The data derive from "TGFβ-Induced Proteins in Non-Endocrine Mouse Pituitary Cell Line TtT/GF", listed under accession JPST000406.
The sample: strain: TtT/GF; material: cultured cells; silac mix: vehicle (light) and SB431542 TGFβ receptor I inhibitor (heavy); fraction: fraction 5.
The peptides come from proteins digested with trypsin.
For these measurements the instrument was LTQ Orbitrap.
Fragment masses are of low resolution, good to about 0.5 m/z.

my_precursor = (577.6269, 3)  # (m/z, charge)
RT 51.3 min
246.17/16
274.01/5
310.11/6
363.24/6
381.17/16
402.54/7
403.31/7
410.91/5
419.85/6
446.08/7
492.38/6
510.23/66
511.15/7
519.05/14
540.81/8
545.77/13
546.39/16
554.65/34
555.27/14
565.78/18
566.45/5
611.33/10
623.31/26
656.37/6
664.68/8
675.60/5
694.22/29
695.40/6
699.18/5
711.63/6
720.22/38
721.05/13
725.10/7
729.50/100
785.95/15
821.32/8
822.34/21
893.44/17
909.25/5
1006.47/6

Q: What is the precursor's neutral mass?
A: (m/z − 1.00728) × 3 = 1729.859 Da.

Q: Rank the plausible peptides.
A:
  C(+57.02)LENAHLAQALEAER(+6.02) - 99%

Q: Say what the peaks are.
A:
729.50: y13^2
510.23: y4
554.65: b10^2
694.22: y6
623.31: y5
822.34: y7
893.44: y8
246.17: a2
381.17: y3
785.95: y14^2
519.05: b9^2
545.77: b10-H2O^2
611.33: b11^2
664.68: y12^2
821.32: b7-NH3
511.15: y4 iso1
310.11: y2
419.85: b7^2
695.40: y6 iso1
1006.47: y9
274.01: b2
909.25: b8

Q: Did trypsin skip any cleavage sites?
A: Zero.

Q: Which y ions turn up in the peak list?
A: y2, y3, y4, y5, y6, y7, y8, y9, y12, y13 and y14.

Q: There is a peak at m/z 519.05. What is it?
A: m/z 519.05: b9^2, the first 9 residues (CLENAHLAQ), charge 2+.